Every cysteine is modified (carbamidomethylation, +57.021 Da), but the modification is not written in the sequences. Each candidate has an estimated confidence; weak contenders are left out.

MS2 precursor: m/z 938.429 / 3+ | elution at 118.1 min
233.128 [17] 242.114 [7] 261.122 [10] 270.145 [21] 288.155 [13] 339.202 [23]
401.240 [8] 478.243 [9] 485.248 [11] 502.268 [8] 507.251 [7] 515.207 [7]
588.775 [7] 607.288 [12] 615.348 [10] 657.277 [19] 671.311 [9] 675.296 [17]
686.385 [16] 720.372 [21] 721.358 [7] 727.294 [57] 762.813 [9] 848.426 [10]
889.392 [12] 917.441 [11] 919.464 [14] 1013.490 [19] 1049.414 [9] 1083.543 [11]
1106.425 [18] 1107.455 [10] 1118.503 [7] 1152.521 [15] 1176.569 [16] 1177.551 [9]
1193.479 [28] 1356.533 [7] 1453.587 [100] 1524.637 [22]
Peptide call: SATASDAAPLQYLAPYSGCSMGEYFR (fairly confident, 90%)
Calculated monoisotopic mass: 2812.2473 Da; Bonds covered: 12 of 25; Termini: one end was not made by the enzyme; Residues the ladder does not order: S1-A8, P9-Q11, S20-M21, G22-E23, Y24-R26
Annotated peaks: 485.248 -> y3, 671.311 -> y5, 889.392 -> y7, 1049.414 -> y8, 1106.425 -> y9, 1193.479 -> y10, 1356.533 -> y11, 1453.587 -> y12, 727.294 -> y12++, 1524.637 -> y13, 762.813 -> y13++, 675.296 -> b8, 1013.490 -> b11, 1176.569 -> b12, 242.114 -> b3-H2O, 515.207 -> b6-H2O, 657.277 -> b8-H2O, 233.128 -> internal-PY-CO, 261.122 -> internal-PY, 339.202 -> internal-PLQ, 502.268 -> internal-PLQY, 615.348 -> internal-PLQYL, 686.385 -> internal-PLQYLA

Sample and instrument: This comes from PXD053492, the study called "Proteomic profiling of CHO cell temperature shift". Sampled organism(s): Cricetulus griseus. Proteins were subjected to digestion with trypsin. Fragmentation by HCD; spectra measured on Orbitrap Eclipse.